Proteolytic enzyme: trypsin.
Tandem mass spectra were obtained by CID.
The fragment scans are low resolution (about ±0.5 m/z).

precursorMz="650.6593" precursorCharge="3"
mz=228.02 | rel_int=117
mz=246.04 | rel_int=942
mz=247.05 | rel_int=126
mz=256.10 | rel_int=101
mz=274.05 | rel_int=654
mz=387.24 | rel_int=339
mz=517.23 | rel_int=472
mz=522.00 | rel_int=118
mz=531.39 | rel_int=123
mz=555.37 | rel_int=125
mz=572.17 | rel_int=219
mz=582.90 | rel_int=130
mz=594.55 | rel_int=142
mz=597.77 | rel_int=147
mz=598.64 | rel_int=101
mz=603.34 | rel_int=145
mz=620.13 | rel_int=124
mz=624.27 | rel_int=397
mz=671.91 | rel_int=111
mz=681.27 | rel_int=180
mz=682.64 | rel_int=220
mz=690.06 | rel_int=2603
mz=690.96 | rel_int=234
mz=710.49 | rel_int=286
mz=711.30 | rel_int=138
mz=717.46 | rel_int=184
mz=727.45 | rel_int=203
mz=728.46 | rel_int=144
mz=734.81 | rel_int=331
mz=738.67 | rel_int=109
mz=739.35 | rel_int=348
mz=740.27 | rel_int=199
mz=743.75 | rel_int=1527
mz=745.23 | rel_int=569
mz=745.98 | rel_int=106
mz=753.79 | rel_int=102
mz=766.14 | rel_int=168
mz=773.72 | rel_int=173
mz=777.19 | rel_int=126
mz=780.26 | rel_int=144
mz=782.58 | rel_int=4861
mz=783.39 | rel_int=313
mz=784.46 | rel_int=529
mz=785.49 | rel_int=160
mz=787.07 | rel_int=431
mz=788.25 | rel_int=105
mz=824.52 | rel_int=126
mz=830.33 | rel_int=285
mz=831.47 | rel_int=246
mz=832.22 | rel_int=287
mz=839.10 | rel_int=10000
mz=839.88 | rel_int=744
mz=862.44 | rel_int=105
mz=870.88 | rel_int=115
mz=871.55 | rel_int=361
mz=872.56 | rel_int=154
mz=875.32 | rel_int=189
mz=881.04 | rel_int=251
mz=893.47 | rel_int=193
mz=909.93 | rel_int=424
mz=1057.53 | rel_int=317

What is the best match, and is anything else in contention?
#1 C(cam)ILGQPSHWSGPLPIC(cam)K - confident, 99%

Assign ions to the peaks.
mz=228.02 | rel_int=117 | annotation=?
mz=246.04 | rel_int=942 | annotation=a2
mz=247.05 | rel_int=126 | annotation=?
mz=256.10 | rel_int=101 | annotation=?
mz=274.05 | rel_int=654 | annotation=b2
mz=387.24 | rel_int=339 | annotation=b3
mz=517.23 | rel_int=472 | annotation=y4
mz=522.00 | rel_int=118 | annotation=?
mz=531.39 | rel_int=123 | annotation=?
mz=555.37 | rel_int=125 | annotation=?
mz=572.17 | rel_int=219 | annotation=b5
mz=582.90 | rel_int=130 | annotation=?
mz=594.55 | rel_int=142 | annotation=?
mz=597.77 | rel_int=147 | annotation=?
mz=598.64 | rel_int=101 | annotation=?
mz=603.34 | rel_int=145 | annotation=?
mz=620.13 | rel_int=124 | annotation=?
mz=624.27 | rel_int=397 | annotation=?
mz=671.91 | rel_int=111 | annotation=?
mz=681.27 | rel_int=180 | annotation=?
mz=682.64 | rel_int=220 | annotation=?
mz=690.06 | rel_int=2603 | annotation=y12++
mz=690.96 | rel_int=234 | annotation=?
mz=710.49 | rel_int=286 | annotation=y6-NH3
mz=711.30 | rel_int=138 | annotation=y6-NH3 M+1
mz=717.46 | rel_int=184 | annotation=?
mz=727.45 | rel_int=203 | annotation=y6
mz=728.46 | rel_int=144 | annotation=?
mz=734.81 | rel_int=331 | annotation=?
mz=738.67 | rel_int=109 | annotation=?
mz=739.35 | rel_int=348 | annotation=b7-NH3
mz=740.27 | rel_int=199 | annotation=b7-NH3 M+1
mz=743.75 | rel_int=1527 | annotation=?
mz=745.23 | rel_int=569 | annotation=?
mz=745.98 | rel_int=106 | annotation=?
mz=753.79 | rel_int=102 | annotation=?
mz=766.14 | rel_int=168 | annotation=?
mz=773.72 | rel_int=173 | annotation=?
mz=777.19 | rel_int=126 | annotation=?
mz=780.26 | rel_int=144 | annotation=?
mz=782.58 | rel_int=4861 | annotation=y14++
mz=783.39 | rel_int=313 | annotation=?
mz=784.46 | rel_int=529 | annotation=y7
mz=785.49 | rel_int=160 | annotation=y7 M+1
mz=787.07 | rel_int=431 | annotation=?
mz=788.25 | rel_int=105 | annotation=?
mz=824.52 | rel_int=126 | annotation=?
mz=830.33 | rel_int=285 | annotation=?
mz=831.47 | rel_int=246 | annotation=?
mz=832.22 | rel_int=287 | annotation=?
mz=839.10 | rel_int=10000 | annotation=y15++
mz=839.88 | rel_int=744 | annotation=?
mz=862.44 | rel_int=105 | annotation=?
mz=870.88 | rel_int=115 | annotation=?
mz=871.55 | rel_int=361 | annotation=y8
mz=872.56 | rel_int=154 | annotation=y8 M+1
mz=875.32 | rel_int=189 | annotation=?
mz=881.04 | rel_int=251 | annotation=?
mz=893.47 | rel_int=193 | annotation=?
mz=909.93 | rel_int=424 | annotation=?
mz=1057.53 | rel_int=317 | annotation=y9

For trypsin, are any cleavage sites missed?
None present.

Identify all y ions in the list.
y4, y6, y7, y8, y9, y12, y14 and y15.